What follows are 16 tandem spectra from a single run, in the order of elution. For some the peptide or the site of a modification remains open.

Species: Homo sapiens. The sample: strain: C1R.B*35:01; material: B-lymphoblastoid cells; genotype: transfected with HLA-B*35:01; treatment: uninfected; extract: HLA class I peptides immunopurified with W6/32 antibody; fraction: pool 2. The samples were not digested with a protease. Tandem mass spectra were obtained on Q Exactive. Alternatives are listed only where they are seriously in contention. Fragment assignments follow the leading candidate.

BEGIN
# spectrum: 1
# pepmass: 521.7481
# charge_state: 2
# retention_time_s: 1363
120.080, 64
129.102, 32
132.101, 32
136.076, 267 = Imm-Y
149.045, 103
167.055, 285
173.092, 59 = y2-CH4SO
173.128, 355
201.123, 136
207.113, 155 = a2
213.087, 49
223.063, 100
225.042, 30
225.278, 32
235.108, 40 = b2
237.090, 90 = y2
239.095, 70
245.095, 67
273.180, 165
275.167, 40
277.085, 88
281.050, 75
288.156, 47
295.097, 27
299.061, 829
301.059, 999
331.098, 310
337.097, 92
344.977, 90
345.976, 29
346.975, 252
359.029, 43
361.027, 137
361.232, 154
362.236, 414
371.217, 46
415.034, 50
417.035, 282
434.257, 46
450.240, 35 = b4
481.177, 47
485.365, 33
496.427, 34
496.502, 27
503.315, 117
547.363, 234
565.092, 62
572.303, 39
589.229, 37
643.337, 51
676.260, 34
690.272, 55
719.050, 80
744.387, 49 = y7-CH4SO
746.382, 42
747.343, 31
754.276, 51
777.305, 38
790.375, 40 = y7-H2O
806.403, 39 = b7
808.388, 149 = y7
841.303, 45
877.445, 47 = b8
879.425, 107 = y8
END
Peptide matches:
1. YASKNLEAM(ox) (prob. 55%)
2. none of these (prob. 45%)

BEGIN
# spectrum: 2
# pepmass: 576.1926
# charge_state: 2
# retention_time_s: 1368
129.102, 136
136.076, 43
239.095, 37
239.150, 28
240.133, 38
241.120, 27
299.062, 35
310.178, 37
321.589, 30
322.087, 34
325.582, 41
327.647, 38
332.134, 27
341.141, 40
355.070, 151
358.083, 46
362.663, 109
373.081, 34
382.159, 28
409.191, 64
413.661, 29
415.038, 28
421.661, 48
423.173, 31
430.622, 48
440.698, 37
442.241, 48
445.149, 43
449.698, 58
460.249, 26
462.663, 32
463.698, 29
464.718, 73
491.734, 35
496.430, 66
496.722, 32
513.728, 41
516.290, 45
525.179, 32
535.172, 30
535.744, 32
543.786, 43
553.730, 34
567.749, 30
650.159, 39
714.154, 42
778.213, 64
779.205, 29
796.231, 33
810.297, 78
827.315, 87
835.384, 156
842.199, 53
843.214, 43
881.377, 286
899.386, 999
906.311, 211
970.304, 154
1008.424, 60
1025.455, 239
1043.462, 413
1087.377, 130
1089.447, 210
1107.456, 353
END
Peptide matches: no confident match

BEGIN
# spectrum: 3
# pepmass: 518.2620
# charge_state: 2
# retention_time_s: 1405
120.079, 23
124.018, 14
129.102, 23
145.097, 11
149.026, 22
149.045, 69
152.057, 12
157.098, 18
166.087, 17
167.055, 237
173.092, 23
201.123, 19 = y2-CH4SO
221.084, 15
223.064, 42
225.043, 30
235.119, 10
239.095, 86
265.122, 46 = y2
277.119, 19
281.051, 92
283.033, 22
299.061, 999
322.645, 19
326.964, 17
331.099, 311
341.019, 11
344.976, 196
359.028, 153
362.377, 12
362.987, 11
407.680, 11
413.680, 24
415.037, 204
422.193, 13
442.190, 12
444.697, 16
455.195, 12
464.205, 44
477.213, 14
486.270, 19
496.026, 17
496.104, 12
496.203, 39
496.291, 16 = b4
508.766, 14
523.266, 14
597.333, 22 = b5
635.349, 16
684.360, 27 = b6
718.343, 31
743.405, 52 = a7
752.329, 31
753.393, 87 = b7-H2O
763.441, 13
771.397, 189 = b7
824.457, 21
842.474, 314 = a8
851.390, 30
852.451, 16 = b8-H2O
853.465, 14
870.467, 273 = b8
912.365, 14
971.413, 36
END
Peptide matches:
1. RPIETSSVM(ox) (prob. 85%)
2. none of these (prob. 15%)

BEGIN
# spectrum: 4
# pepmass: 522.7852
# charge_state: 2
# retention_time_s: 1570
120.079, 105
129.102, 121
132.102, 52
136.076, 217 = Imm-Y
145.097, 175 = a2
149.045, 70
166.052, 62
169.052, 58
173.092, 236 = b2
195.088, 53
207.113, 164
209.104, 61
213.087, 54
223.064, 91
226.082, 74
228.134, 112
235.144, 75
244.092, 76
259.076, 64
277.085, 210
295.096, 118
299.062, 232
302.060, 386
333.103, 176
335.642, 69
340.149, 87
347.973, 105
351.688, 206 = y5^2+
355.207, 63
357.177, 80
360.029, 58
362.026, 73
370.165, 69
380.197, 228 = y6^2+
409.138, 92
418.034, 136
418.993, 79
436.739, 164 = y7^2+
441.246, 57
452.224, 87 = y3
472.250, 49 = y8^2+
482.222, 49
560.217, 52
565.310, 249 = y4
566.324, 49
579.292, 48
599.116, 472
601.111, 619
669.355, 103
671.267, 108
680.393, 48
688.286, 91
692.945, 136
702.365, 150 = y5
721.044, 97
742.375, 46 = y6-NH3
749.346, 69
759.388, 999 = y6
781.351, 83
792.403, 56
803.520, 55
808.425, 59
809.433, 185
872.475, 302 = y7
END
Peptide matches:
1. TAIGHINRY (prob. 98%)

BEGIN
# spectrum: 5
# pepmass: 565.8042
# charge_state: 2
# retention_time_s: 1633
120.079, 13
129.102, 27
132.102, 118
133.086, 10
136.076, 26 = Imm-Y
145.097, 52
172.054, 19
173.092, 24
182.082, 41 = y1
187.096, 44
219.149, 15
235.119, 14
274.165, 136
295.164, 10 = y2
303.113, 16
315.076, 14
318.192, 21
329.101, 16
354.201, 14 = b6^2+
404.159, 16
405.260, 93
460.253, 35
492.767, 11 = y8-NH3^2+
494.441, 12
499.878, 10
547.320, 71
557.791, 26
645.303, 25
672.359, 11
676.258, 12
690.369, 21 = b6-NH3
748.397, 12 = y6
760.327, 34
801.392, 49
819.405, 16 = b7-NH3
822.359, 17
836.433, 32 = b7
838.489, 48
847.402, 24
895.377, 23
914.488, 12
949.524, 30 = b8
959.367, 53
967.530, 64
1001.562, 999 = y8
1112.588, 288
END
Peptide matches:
1. EPRRPAEIY (prob. 90%)

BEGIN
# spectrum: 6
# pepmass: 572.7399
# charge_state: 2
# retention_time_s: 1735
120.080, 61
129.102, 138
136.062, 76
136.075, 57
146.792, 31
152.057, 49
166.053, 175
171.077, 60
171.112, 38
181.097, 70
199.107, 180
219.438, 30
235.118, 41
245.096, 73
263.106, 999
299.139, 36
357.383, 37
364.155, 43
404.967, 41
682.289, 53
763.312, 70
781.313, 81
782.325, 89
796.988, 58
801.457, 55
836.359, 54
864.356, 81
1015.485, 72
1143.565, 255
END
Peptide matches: no reliable match

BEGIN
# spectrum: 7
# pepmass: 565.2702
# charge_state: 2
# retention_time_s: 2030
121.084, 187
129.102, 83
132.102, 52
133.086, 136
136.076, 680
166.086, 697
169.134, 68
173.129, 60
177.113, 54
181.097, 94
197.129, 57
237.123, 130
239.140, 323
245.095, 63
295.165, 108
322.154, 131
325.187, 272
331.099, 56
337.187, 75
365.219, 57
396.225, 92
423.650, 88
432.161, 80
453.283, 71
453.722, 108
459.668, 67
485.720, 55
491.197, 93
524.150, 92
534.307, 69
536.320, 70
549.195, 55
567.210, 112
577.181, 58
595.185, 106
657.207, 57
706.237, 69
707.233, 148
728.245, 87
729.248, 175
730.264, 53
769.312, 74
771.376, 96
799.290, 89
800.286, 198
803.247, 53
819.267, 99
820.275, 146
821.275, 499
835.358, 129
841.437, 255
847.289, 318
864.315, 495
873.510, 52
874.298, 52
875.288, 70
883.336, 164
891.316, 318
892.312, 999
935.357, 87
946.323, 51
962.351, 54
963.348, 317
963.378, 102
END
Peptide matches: no peptide assigned

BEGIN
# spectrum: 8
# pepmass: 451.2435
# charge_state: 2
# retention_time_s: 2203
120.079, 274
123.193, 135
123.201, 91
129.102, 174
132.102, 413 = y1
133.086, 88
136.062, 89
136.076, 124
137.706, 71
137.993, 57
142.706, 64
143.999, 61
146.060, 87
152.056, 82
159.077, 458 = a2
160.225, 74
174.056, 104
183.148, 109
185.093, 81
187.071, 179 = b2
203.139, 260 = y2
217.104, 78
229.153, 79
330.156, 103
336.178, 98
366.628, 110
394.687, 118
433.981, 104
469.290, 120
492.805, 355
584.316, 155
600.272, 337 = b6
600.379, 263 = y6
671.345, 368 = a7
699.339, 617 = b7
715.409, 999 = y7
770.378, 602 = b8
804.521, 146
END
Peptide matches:
1. DADARAVAL (prob. 90%)

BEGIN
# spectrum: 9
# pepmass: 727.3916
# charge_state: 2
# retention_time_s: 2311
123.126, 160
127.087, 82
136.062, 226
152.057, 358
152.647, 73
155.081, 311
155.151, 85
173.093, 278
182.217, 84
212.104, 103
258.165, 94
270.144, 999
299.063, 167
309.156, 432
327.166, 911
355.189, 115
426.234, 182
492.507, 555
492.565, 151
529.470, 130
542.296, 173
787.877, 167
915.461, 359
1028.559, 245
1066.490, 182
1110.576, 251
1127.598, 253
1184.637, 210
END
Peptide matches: not identified

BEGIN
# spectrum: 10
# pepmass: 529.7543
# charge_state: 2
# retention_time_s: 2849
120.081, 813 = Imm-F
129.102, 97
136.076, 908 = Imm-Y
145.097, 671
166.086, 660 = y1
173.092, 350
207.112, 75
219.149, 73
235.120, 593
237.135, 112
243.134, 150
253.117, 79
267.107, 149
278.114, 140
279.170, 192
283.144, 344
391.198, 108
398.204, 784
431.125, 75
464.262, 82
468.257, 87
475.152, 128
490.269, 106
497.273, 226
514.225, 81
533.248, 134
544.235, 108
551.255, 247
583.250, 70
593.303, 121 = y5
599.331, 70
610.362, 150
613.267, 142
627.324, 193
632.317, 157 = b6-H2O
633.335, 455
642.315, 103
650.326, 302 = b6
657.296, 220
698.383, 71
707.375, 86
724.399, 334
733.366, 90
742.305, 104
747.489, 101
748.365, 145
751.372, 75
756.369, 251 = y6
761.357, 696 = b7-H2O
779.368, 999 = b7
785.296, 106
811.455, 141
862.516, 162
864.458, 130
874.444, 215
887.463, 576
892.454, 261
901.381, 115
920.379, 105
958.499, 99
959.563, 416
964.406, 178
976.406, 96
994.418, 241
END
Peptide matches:
1. KACYALENF (prob. 65%)
2. none of these (prob. 35%)

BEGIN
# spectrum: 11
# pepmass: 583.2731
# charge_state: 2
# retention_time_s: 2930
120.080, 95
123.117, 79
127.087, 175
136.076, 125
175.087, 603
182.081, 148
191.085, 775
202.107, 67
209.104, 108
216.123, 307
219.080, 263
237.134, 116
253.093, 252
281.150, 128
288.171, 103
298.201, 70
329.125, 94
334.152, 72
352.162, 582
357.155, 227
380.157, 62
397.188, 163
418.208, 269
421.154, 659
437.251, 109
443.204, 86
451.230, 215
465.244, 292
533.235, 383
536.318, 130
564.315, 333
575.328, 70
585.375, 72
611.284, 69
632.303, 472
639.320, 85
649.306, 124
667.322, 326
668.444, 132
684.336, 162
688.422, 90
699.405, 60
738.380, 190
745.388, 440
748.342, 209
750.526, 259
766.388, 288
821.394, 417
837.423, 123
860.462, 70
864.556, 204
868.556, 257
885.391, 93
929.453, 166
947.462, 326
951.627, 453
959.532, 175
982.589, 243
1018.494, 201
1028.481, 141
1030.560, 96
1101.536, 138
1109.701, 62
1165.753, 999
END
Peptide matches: unidentified

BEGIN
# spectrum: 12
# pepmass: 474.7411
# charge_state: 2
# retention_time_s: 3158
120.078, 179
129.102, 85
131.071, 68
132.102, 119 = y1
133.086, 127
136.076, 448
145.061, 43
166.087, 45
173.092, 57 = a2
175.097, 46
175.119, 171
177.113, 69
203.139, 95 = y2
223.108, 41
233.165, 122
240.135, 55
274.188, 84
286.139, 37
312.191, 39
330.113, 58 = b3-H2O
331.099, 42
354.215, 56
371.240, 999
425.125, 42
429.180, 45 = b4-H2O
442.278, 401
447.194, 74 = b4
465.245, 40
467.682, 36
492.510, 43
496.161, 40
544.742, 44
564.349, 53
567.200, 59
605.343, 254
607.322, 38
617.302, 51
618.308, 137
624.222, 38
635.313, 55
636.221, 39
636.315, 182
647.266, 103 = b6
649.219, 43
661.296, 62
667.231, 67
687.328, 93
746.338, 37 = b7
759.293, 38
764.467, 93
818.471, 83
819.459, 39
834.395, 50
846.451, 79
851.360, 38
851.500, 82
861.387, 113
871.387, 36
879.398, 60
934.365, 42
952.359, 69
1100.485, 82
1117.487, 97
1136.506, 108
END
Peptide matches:
1. EAM(ox)VEAVAL (prob. 50%)
2. none of these (prob. 50%)

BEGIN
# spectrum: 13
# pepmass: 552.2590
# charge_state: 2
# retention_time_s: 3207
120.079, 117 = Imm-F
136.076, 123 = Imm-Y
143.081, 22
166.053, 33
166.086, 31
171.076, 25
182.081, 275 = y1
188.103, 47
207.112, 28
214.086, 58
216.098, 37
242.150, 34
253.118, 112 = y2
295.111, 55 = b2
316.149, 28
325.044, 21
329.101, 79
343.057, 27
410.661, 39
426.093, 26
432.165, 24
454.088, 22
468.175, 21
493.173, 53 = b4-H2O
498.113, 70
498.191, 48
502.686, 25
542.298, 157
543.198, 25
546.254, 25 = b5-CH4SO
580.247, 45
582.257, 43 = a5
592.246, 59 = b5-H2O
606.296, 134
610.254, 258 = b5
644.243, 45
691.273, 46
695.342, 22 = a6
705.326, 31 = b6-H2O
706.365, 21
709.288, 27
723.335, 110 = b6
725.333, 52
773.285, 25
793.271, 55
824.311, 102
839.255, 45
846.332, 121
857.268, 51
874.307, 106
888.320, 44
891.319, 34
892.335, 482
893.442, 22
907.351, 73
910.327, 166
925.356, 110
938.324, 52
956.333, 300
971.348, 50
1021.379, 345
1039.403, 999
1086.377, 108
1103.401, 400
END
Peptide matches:
1. FM(ox)SEVIQAY (prob. 95%)

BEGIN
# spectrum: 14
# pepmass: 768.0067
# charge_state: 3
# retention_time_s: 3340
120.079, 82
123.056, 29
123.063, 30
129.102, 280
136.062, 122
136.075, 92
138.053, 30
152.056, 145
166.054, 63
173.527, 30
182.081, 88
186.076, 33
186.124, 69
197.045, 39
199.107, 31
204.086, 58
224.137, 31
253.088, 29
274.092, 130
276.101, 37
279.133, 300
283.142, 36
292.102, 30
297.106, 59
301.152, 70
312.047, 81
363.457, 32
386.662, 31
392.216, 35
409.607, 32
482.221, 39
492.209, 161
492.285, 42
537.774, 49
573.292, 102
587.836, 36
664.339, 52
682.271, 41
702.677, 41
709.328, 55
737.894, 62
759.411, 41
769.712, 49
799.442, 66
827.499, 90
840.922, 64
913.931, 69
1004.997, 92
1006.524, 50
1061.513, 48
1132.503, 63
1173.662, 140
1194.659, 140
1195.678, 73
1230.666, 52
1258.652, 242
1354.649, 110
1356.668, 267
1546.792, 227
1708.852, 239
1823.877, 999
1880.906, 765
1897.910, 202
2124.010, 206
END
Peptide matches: no reliable match

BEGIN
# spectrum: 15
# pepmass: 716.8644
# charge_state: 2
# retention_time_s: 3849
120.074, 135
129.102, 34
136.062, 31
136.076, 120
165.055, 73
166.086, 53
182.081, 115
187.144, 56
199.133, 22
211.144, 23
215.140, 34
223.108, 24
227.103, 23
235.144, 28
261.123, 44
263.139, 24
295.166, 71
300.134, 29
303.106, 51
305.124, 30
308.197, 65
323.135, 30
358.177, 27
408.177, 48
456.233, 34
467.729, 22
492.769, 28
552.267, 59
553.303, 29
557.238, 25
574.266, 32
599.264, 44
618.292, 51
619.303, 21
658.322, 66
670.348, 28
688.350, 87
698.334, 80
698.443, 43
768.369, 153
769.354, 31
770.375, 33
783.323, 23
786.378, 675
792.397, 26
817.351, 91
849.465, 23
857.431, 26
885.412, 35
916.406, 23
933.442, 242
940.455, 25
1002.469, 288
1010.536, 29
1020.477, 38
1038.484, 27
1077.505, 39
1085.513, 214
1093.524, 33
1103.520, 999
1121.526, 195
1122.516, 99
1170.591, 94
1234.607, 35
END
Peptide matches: unknown

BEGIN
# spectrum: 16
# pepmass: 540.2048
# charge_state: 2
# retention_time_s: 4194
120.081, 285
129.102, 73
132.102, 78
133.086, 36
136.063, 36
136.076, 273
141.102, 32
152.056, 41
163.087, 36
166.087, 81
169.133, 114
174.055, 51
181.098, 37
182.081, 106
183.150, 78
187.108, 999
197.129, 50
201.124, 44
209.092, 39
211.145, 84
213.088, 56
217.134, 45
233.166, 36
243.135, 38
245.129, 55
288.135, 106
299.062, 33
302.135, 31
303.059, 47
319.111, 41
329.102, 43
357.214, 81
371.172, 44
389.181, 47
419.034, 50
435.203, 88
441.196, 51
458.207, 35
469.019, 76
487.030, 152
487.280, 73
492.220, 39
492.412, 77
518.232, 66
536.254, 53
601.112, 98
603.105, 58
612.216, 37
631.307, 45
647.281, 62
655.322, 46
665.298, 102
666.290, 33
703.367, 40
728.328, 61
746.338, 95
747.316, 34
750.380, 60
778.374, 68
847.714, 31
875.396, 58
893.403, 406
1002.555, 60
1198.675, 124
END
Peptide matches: none found